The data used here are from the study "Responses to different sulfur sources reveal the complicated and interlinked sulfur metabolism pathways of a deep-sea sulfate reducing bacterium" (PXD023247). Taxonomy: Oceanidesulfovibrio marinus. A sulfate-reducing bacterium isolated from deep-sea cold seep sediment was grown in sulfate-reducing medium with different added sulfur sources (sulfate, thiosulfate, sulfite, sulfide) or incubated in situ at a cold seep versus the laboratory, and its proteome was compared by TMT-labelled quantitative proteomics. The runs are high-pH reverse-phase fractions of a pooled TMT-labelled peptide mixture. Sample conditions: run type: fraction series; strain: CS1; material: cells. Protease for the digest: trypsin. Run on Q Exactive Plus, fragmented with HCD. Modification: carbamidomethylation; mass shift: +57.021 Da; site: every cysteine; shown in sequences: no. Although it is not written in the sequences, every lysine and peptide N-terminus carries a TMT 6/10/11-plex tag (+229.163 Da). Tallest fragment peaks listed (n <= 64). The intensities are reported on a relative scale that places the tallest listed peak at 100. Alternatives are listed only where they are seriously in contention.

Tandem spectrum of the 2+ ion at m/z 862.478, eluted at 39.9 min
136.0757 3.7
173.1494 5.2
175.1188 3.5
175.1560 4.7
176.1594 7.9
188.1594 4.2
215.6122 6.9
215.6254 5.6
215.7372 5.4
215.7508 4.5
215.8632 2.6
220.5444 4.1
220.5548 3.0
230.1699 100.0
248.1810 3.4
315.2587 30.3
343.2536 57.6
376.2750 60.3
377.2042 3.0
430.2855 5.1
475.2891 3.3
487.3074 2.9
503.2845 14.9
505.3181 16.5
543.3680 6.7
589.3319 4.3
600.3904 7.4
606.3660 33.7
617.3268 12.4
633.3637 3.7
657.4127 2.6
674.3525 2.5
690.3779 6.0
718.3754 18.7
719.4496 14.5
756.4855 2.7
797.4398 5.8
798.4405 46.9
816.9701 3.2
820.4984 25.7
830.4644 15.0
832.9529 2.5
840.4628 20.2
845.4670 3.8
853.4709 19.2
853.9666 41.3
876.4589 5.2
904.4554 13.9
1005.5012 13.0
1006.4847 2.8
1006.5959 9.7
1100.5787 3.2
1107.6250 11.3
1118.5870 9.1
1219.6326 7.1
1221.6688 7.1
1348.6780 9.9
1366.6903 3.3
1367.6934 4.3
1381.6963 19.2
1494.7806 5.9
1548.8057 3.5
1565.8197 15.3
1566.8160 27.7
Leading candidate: ICNTWTITEK
Confidence in the match: 99%
Alternatives: none in contention
Calculated monoisotopic mass: 1722.9380 Da; Backbone bonds with an ion: 9 of 9; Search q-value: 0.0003; Residues the ladder does not order: none
Marked peaks: whole tag (230.1699), a1 (315.2587), b1 (343.2536), y1 (376.2750), a2 (475.2891), y2-H2O (487.3074), b2 (503.2845), y2 (505.3181), a3 (589.3319), y3 (606.3660), b3 (617.3268), a4 (690.3779), b4 (718.3754), y4 (719.4496), y5 (820.4984), parent-H2O++ (853.4709), parent-NH3++ (853.9666), a5 (876.4589), b5 (904.4554), b6 (1005.5012), b7-H2O (1100.5787), y7 (1107.6250), b7 (1118.5870), b8 (1219.6326), y8 (1221.6688), b9 (1348.6780), y9 (1381.6963)